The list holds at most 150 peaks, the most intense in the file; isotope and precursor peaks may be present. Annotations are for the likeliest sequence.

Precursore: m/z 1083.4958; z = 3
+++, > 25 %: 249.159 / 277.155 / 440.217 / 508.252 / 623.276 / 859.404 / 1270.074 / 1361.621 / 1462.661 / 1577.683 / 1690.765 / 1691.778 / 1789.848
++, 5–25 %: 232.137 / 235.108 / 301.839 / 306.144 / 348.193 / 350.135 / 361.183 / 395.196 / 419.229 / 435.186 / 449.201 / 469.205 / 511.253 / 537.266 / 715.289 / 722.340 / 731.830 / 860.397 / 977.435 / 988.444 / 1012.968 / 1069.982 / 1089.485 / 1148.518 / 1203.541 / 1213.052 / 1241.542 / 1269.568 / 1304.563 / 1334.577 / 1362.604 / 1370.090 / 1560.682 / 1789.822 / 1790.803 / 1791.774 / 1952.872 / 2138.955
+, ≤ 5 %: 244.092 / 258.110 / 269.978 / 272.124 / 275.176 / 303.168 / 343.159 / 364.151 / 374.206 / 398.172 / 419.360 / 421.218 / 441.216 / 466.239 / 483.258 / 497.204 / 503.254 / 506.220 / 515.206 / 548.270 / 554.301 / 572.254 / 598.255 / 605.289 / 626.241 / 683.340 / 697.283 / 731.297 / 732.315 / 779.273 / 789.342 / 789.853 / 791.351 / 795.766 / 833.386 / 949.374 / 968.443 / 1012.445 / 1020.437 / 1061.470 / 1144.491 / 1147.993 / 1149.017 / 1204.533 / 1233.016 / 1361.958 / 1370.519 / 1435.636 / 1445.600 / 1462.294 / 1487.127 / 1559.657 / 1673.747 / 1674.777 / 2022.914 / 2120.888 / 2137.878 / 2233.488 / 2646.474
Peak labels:
y2 +GR	232.137
y3 +E	361.183
y4 +F	508.252
y5 +D	623.276
y6 +V	722.340
y7 +H	859.404
y8 +E	988.444
y9 +T	1089.485
y10 +N	1203.541
y11 +T	1304.563
y12 +G	1361.621
y13 +T	1462.661
y13++	731.830
y14 +D	1577.683
y14++	789.342
y15 +I	1690.765
y16 +V	1789.848
y17 +Y	1952.872
y19 +DA	2138.955
y19++	1069.982
y24++	1269.568
b2 +YL	277.155
b3 +Y	440.217
b4 +A	511.253
y14-H2O	1559.657
y15-NH3	1673.747
y17-NH3++	968.443
y19-NH3++	1061.470
b26-NH3++	1362.604
b27-H2O++	1435.636
a2	249.159
a4	483.258
int. YA	235.108
int. EGG	244.092
int. AEG	258.110
int. AAE	272.124
int. YAA	306.144
int. GEGV	343.159
int. LYA	348.193
int. DAY	350.135
int. LYAA	419.229
int. YAAE	435.186
int. VDAY	449.201
b3 isotope	441.216
y15 isotope	1691.778
ID: YLYAAEGGEGVDAYVIDTGTNTEHVDFEGR
Assignment confidence: almost certain
Competing matches: none close
Modifications: none | Calculated monoisotopic mass: 3247.4582 Da | Precursor mass error: +2.3 ppm | Backbone bonds with an ion: 21 of 29 | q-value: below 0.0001 | Protein: Uncharacterized protein (SMACR_01351, A0A8S8ZR45) | Observed mass: 3247.466 Da

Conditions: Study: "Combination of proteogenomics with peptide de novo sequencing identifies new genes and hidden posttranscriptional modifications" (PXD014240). Sample species: Sordaria macrospora. The sample: strain: R19027 (wild type); genotype: wild type; genome: PRJNA391581; material: mycelium; time: 7 days; medium: BMM liquid medium; method: trypsin digestion, pH 8. Digest: trypsin.